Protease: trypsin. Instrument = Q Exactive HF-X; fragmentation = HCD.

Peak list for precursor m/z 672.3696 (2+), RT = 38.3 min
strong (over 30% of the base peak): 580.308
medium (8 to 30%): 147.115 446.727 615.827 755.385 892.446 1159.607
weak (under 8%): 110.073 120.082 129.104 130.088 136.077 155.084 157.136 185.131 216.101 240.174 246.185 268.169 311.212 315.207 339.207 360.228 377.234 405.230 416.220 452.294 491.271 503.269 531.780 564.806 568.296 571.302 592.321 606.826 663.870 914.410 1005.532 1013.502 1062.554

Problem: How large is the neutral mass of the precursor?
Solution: The value is 1342.725 Da, the product of (m/z − 1.00728) and 2.

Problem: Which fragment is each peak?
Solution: 147.115 is y1 +K; 246.185 is y2 +V; 360.228 is y4 +GG; 491.271 is y5 +M; 592.321 is y6 +T; 755.385 is y7 +Y; 892.446 is y8 +H; 446.727 is y8^2+; 1005.532 is y9 +I; 503.269 is y9^2+; 1062.554 is y10 +G; 531.780 is y10^2+; 1159.607 is y11 +P; 580.308 is y11^2+; 615.827 is y12^2+ +A; 185.131 is b2 +IA; 339.207 is b4 +PG; 452.294 is b5 +I; 129.104 is y1-18; 130.088 is y1-17; 571.302 is y11-18^2+; 606.826 is y12-18^2+; 157.136 is a2; 311.212 is a4; 155.084 is internal-PG; 268.169 is internal-PGI; 405.230 is internal-PGIH; 568.296 is internal-PGIHY; 110.073 is Imm-H; 136.077 is Imm-Y

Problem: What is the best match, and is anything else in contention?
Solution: IAPGIHYTMGGVK (prob. 99%)

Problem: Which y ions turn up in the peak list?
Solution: y1, y2, y4, y5, y6, y7, y8, y9, y10, y11 and y12.

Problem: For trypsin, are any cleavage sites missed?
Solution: No missed sites.

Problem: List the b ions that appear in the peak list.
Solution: b2, b4 and b5.